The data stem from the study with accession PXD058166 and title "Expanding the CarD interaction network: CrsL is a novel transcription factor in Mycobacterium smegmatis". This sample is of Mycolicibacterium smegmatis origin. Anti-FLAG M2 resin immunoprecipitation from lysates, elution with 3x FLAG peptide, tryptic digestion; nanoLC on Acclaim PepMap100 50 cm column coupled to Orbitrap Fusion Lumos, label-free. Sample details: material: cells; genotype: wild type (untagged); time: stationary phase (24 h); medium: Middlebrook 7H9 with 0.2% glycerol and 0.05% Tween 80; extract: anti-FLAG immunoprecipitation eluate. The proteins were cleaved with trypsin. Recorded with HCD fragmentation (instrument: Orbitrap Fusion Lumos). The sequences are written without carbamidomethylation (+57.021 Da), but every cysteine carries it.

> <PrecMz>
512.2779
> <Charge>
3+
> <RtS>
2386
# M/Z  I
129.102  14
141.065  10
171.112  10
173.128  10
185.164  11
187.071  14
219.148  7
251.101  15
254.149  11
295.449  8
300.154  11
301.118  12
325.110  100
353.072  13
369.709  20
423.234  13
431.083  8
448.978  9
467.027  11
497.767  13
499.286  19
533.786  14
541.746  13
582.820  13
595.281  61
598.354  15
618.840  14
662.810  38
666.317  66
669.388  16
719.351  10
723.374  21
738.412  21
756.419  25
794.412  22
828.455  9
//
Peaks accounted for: y3 at 423.234, y5 at 595.281, y6 at 666.317, b5 at 499.286, b6 at 598.354, b7 at 669.388, b8 at 756.419, b8-H2O at 738.412, b8-H2O(2+) at 369.709, int ADL at 300.154
Rank 1: KADLAVASLAGDTFR, probability 0.99
PTMs: none
Elemental formula: C67H111N19O22
Precursor error: -2.1 ppm
Matched intensity: 38%
Cleavages seen: 7 of 14